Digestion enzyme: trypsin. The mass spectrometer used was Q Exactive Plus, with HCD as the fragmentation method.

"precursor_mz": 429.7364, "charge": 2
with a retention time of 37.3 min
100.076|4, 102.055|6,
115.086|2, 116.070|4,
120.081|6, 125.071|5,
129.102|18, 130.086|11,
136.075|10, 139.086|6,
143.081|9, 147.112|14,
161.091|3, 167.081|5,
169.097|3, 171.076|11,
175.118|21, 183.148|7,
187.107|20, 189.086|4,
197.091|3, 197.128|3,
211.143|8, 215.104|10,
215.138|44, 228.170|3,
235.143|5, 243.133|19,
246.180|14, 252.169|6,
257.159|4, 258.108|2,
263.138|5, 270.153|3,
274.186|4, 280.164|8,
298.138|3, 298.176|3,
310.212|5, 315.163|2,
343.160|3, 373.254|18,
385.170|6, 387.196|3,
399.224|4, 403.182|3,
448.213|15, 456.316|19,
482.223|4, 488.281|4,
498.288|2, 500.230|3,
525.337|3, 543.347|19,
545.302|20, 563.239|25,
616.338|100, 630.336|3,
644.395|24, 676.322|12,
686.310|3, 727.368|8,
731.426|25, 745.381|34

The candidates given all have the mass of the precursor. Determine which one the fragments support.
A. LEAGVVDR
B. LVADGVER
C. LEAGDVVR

The peptide is LEAGDVVR (C).

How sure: 0.99
Peak annotations:
ion	m/z
y1	175.118
y2	274.186
y3	373.254
y4	488.281
y5	545.302
y6	616.338
y7	745.381
b2	243.133
y2-NH3	257.159
y7-H2O	727.368
a2	215.138
DV-CO internal	187.107
DV internal	215.104
EAG internal	258.108
AGDV internal	343.160
imm E	102.055